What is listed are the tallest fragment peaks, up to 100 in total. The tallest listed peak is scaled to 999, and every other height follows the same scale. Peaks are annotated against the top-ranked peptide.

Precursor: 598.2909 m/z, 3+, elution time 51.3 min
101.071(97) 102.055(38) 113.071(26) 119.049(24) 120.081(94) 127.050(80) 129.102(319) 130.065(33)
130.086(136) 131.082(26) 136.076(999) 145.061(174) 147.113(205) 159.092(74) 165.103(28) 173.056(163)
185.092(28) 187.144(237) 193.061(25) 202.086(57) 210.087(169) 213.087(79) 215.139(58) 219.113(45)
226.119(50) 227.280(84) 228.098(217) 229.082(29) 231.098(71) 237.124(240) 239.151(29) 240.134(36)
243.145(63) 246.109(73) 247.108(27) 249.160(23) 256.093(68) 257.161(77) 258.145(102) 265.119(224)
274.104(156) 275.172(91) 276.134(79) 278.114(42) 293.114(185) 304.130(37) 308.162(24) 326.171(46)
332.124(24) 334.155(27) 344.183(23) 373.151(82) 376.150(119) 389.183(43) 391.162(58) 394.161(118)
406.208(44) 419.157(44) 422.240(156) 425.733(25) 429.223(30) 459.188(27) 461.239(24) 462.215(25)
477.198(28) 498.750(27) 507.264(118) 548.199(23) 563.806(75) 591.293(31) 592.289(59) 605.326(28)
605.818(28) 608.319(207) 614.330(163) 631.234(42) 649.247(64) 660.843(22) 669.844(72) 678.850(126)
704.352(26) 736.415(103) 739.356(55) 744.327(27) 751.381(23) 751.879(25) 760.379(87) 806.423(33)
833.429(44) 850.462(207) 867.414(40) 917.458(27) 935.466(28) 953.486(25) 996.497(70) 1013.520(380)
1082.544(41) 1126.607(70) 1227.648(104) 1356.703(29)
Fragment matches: 147.113 [y1], 275.172 [y2], 422.240 [y3], 608.319 [y4], 736.415 [y5], 850.462 [y6], 425.733 [y6^2+], 1013.520 [y7], 507.264 [y7^2+], 1126.607 [y8], 563.806 [y8^2+], 1227.648 [y9], 614.330 [y9^2+], 1356.703 [y10], 678.850 [y10^2+], 760.379 [y11^2+], 173.056 [b2], 274.104 [b3], 129.102 [y1-18], 130.086 [y1-17], 257.161 [y2-18], 258.145 [y2-17], 591.293 [y4-17], 833.429 [y6-17], 996.497 [y7-17], 498.750 [y7-17^2+], 605.326 [y9-18^2+], 605.818 [y9-17^2+], 669.844 [y10-18^2+], 751.381 [y11-18^2+], 256.093 [b3-18], 419.157 [b4-18], 548.199 [b5-18], 649.247 [b6-18], 145.061 [a2], 246.109 [a3], 592.289 [parent-18^3+], 187.144 [int TI-28], 213.087 [int ET-18], 215.139 [int TI], 231.098 [int ET], 237.124 [int TY-28], 243.145 [int NK], 247.108 [int TY-18], 265.119 [int TY], 276.134 [int FQ], 278.114 [int YN], 293.114 [int YE], 326.171 [int ETI-18], 334.155 [int WF], 344.183 [int ETI], 376.150 [int TYE-18], 394.161 [int TYE], 406.208 [int YNK], 429.223 [int NKW], 462.215 [int WFQ], 101.071 [imm. Q], 102.055 [imm. E], 120.081 [imm. F], 136.076 [imm. Y], 159.092 [imm. W], 751.879 [y11-18^2+ M+1]
Matches:
1) DGTYETIYNKWFQK: confident
Mods: none | Elemental formula: C84H117N19O25 | Calculated mass: 1791.8468 Da | Bonds covered: 12 of 13 | Neutral mass: 1791.851 Da

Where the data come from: The sample was digested using trypsin. The peptide ions were fragmented by HCD.